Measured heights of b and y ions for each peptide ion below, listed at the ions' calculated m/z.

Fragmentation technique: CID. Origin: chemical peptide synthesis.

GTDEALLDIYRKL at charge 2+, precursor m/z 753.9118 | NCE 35
260.197 = 5 <y2>
403.146 = 6 <b4>
404.240 = 1 <y6++>
416.298 = 13 <y3>
460.782 = 2 <y7++>
474.183 = 7 <b5>
517.324 = 3 <y8++>
552.842 = 15 <y9++>
579.361 = 39 <y4>
587.267 = 13 <b6>
617.364 = 24 <y10++>
624.317 = 4 <b11++>
674.877 = 12 <y11++>
688.364 = 16 <b12++>
692.445 = 78 <y5>
700.351 = 13 <b7>
725.401 = 4 <y12++>
807.472 = 100 <y6>
815.378 = 18 <b8>
920.556 = 88 <y7>
928.462 = 11 <b9>
1033.641 = 46 <y8>
1091.526 = 5 <b10>
1104.678 = 30 <y9>
1233.720 = 2 <y10>
1247.627 = 24 <b11>
1348.747 = 2 <y11>
1375.722 = 1 <b12>

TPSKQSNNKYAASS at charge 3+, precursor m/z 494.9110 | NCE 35
193.082 = 9 <y2>
199.108 = 7 <b2>
264.119 = 2 <y3>
372.188 = 4 <b7++>
414.235 = 4 <b4>
429.209 = 4 <b8++>
471.220 = 22 <y9++>
535.249 = 4 <y10++>
542.293 = 6 <b5>
574.788 = 11 <b10++>
599.297 = 6 <y11++>
610.307 = 17 <b11++>
626.314 = 11 <y6>
629.325 = 4 <b6>
642.813 = 61 <y12++>
645.826 = 100 <b12++>
689.341 = 65 <b13++>
691.339 = 26 <y13++>
740.357 = 4 <y7>
743.368 = 4 <b7>
857.411 = 2 <b8>

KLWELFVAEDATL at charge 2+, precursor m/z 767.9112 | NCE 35
233.150 = 6 <y2>
242.186 = 2 <b2>
409.234 = 1 <b6++>
419.214 = 5 <y4>
428.266 = 7 <b3>
458.768 = 2 <b7++>
494.287 = 2 <b8++>
548.256 = 11 <y5>
557.308 = 16 <b4>
558.808 = 11 <b9++>
616.322 = 16 <b10++>
619.293 = 49 <y6>
651.840 = 18 <b11++>
670.392 = 37 <b5>
702.364 = 100 <b12++>
718.362 = 42 <y7>
817.461 = 39 <b6>
865.430 = 24 <y8>
916.529 = 83 <b7>
978.514 = 12 <y9>
987.566 = 28 <b8>
1107.557 = 6 <y10>
1116.609 = 27 <b9>
1231.636 = 5 <b10>
1293.636 = 5 <y11>
1302.673 = 32 <b11>
1403.721 = 2 <b12>

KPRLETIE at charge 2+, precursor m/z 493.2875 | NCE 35
148.060 = 6 <y1>
226.155 = 1 <b2>
261.145 = 6 <y2>
312.695 = 1 <b5++>
362.192 = 1 <y3>
363.219 = 7 <b6++>
382.256 = 1 <b3>
419.761 = 100 <b7++>
429.240 = 5 <y7++>
624.383 = 10 <b5>
725.430 = 5 <b6>
760.420 = 4 <y6>
838.515 = 18 <b7>
857.473 = 20 <y7>

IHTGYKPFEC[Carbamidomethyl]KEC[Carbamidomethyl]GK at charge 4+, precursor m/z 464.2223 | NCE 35
234.131 = 6 <b6+++>
251.150 = 18 <b2>
350.692 = 1 <b6++>
352.198 = 2 <b3>
364.165 = 3 <y3>
385.504 = 41 <y9+++>
391.170 = 32 <y6++>
399.219 = 1 <b7++>
428.202 = 2 <y10+++>
455.691 = 30 <y7++>
493.208 = 5 <y4>
501.564 = 13 <y12+++>
529.226 = 23 <y8++>
535.246 = 100 <y13+++>
537.274 = 8 <b9++>
569.925 = 11 <b14+++>
572.283 = 7 <b5>
577.752 = 52 <y9++>
580.933 = 32 <y14+++>
617.290 = 2 <b10++>
621.302 = 2 <y5>
641.800 = 3 <y10++>
700.378 = 3 <b6>
723.331 = 2 <y11++>
751.842 = 2 <y12++>
781.333 = 1 <y6>

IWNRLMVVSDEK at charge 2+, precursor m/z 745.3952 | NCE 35
276.155 = 25 <y2>
300.171 = 3 <b2>
391.182 = 6 <y3>
414.214 = 1 <b3>
478.214 = 34 <y4>
506.792 = 2 <b8++>
570.315 = 10 <b4>
577.283 = 23 <y5>
595.814 = 7 <y10++>
672.342 = 2 <b11++>
676.351 = 17 <y6>
683.399 = 9 <b5>
688.853 = 13 <y11++>
807.392 = 7 <y7>
814.439 = 23 <b6>
913.508 = 44 <b7>
920.476 = 7 <y8>
1012.576 = 69 <b8>
1076.577 = 1 <y9>
1099.608 = 12 <b9>
1190.620 = 5 <y10>
1214.635 = 100 <b10>
1343.678 = 27 <b11>

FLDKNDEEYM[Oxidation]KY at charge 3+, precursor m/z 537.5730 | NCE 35
182.081 = 1 <y1>
261.160 = 10 <b2>
310.176 = 6 <y2>
367.179 = 3 <b6++>
376.187 = 1 <b3>
431.701 = 6 <b7++>
439.684 = 1 <y6++>
457.212 = 5 <y3>
496.222 = 7 <b8++>
497.197 = 4 <y7++>
577.754 = 2 <b9++>
618.325 = 4 <b5>
620.275 = 15 <y4>
651.271 = 1 <b10++>
675.780 = 100 <y10++>
715.319 = 4 <b11++>
732.322 = 16 <y11++>
733.352 = 3 <b6>
749.317 = 9 <y5>
862.394 = 3 <b7>
991.437 = 2 <b8>

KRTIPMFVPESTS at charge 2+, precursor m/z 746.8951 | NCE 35
487.286 = 2 <b8++>
499.335 = 10 <b4>
520.225 = 54 <y5>
600.334 = 6 <b10++>
619.293 = 8 <y6>
643.850 = 7 <b11++>
694.374 = 14 <b12++>
727.428 = 4 <b6>
874.497 = 11 <b7>
973.565 = 100 <b8>
994.455 = 11 <y9>
1199.661 = 3 <b10>
1364.688 = 1 <y12>

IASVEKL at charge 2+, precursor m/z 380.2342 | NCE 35
132.102 = 2 <y1>
185.128 = 27 <b2>
272.160 = 2 <b3>
288.174 = 1 <y5++>
314.687 = 2 <b6++>
371.229 = 100 <b4>
389.239 = 3 <y3>
488.308 = 4 <y4>
500.271 = 1 <b5>
575.340 = 70 <y5>
628.366 = 6 <b6>
646.377 = 10 <y6>

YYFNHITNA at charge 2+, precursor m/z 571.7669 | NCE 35
204.098 = 21 <y2>
305.146 = 13 <y3>
327.134 = 35 <b2>
408.704 = 2 <y7++>
418.230 = 6 <y4>
419.698 = 1 <b6++>
470.222 = 10 <b7++>
474.202 = 5 <b3>
490.235 = 4 <y8++>
527.243 = 90 <b8++>
555.289 = 19 <y5>
588.245 = 1 <b4>
669.331 = 15 <y6>
725.304 = 12 <b5>
816.400 = 100 <y7>
838.388 = 35 <b6>
939.436 = 70 <b7>
979.463 = 5 <y8>
1053.479 = 1 <b8>